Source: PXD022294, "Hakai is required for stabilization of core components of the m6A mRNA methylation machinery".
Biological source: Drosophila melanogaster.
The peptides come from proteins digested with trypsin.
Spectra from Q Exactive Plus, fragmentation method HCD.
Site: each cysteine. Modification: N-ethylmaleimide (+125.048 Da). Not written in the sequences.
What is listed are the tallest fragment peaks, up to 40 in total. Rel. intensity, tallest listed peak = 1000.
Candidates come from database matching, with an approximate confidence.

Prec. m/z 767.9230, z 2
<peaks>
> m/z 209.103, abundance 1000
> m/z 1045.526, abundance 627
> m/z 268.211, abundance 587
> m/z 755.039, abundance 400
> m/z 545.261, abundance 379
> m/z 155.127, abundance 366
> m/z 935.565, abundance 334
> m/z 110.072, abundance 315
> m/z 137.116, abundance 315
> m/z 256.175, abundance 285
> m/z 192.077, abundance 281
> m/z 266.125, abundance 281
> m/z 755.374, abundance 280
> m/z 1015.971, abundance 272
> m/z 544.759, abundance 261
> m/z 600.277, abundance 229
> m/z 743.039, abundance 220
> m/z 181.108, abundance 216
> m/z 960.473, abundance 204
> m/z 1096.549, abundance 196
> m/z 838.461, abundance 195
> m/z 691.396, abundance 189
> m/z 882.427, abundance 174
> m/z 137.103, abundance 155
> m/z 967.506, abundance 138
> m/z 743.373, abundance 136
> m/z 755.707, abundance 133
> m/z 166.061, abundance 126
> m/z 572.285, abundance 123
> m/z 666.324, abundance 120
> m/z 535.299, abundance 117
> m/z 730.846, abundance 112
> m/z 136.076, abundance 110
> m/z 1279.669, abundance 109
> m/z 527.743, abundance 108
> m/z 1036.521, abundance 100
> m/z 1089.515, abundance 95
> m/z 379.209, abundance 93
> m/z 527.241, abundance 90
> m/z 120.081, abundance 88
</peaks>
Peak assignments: 155.127 [y1 +K[+8.0142]]; 256.175 [y2 +T]; 935.565 [y9]; 600.277 [b5]; 1279.669 [b12]; 137.116 [y1-18]; 572.285 [a5]; 110.072 [imm. H]; 136.076 [imm. Y]
Top candidate: LGYEHPVAIALDTK[+8.0142]
Estimated probability: 0.55
Observed mass: 1533.831 Da